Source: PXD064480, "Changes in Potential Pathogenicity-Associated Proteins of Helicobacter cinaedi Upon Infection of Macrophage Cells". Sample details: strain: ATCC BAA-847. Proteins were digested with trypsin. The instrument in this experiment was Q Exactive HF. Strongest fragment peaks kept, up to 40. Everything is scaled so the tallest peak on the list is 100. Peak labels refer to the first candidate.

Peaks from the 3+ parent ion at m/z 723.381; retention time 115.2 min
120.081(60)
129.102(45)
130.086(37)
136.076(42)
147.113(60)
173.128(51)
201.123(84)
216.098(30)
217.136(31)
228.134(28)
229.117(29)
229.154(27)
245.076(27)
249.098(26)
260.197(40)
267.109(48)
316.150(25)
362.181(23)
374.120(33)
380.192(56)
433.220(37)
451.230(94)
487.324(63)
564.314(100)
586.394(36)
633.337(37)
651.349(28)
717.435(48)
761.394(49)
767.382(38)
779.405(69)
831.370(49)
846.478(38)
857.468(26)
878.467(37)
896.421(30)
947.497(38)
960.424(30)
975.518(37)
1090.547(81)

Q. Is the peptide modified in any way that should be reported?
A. Nope.

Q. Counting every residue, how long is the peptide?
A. Residue count: 19.

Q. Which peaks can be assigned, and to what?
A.
y1 +K: 147.113
y2 +I: 260.197
y4 +NL: 487.324
y5 +V: 586.394
y6 +M: 717.435
y7 +E: 846.478
y8 +E: 975.518
y9 +D: 1090.547
b2 +EH: 267.109
b3 +L: 380.192
b4 +A: 451.230
b5 +I: 564.314
b6 +S: 651.349
b7 +Q: 779.405
b8 +V: 878.467
y1-H2O: 129.102
y1-NH3: 130.086
b2-H2O: 249.098
b3-H2O: 362.181
b4-H2O: 433.220
b6-H2O: 633.337
b7-H2O: 761.394
b9-H2O: 947.497
int IS-CO: 173.128
int IS: 201.123
int SQ: 216.098
int QV: 228.134
int LD: 229.117
int DE: 245.076
int SLD: 316.150
int DEE: 374.120

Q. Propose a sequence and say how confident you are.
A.
#1 EHLAISQVSLDEEMVNLIK: 99%

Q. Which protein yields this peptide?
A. Flagellar hook-associated protein 1 (flgK, A0AAI8MKI0), residues 561 to 579.